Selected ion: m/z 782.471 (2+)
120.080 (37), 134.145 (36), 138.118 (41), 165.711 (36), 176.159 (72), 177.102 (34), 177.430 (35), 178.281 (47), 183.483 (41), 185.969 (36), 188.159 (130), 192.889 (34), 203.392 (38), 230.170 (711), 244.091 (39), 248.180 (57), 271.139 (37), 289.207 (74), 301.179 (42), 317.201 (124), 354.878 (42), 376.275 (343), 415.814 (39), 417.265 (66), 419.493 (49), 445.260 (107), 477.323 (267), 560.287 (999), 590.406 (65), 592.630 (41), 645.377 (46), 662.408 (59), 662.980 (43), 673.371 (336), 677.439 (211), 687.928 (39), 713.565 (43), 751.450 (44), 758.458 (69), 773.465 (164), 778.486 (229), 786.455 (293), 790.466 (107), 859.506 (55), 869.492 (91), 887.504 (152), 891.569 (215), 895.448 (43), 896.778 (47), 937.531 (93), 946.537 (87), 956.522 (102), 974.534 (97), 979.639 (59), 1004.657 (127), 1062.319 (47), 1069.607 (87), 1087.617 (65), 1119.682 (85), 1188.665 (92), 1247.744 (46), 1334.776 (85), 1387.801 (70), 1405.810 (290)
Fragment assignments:
- 560.287: b3
- 230.170: intact tag
- 376.275: y1
- 673.371: b4
- 786.455: b5
- 477.323: y2
- 778.486: y5
- 891.569: y6
- 677.439: y4
- 773.465: precursor-H2O++
- 887.504: b6
- 1004.657: y7
- 317.201: b1
- 445.260: b2
- 956.522: b7-H2O
- 974.534: b7
- 1188.665: b9
- 869.492: b6-H2O
- 946.537: a7
- 1069.607: b8-H2O
- 1119.682: y8
- 289.207: a1
- 758.458: a5
- 417.265: a2
- 590.406: y3
- 1087.617: b8
- 859.506: a6
- 1247.744: y9
- 645.377: a4
- 244.091: internal-QD
Peptide call: [TMT6plex]-SQDLLTSLTK[TMT6plex]
ID confidence: 0.99
Not ruled out: nothing close
Bond coverage: 9 of 9
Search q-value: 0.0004
Protein match: Cytochrome P450 2F2 (Cyp2f2, P33267)
Protein positions: 48-57
Residues whose order the peaks leave open: none

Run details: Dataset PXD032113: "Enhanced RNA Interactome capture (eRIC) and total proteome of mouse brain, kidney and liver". Sample species: Mus musculus. The sample: strain: C57BL/6J; genotype: wild type. The sample was digested using trypsin. MS used: Orbitrap Fusion Lumos.